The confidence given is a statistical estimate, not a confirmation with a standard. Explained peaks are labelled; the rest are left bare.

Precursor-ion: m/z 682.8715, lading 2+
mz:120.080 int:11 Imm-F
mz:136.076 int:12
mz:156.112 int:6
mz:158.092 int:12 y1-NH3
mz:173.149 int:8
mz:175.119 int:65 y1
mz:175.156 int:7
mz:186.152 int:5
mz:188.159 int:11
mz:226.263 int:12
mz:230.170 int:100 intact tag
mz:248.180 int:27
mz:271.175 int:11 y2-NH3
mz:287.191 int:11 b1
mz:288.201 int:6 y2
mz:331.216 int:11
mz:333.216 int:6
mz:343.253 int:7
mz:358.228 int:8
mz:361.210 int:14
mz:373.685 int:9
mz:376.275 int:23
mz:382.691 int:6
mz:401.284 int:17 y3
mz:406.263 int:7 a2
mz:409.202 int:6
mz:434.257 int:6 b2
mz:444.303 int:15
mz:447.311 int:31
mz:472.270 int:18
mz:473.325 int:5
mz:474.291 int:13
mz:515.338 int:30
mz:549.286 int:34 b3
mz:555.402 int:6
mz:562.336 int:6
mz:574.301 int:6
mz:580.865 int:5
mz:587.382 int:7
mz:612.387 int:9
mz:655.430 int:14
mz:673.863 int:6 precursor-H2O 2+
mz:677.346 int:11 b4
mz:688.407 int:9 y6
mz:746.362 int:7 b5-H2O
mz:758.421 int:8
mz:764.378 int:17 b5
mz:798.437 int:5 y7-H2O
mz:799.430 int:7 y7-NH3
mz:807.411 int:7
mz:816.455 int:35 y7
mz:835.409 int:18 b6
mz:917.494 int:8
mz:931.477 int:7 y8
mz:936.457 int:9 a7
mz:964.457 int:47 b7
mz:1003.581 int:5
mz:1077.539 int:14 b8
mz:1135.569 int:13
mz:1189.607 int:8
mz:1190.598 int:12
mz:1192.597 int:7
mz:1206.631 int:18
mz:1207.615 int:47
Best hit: [TMT6plex]-GFDQSAELLR (confidence 99%)
Modified residues: a TMT 6/10/11-plex tag on the N-terminus | Elemental formula: C57[13C]4H98N15[15N]O19 | Precursor error: -1.0 ppm | Matched intensity: 50% | Backbone bonds with an ion: 9 of 9 | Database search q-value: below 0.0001 | From protein: Zinc finger protein 319 (ZNF319, Q9P2F9) | Species: Homo sapiens | Measured neutral mass: 1363.728 Da | Order not fixed by the main ion series: none

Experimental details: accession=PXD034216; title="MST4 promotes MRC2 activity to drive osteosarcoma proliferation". Sample: Homo sapiens. The sample: strain: SaOS-2; material: osteosarcoma cells; tmt mix: MST4 overexpression and empty vector control, three replicates each. The digest was prepared with trypsin. Spectra were acquired by HCD fragmentation; the instrument was Orbitrap Fusion.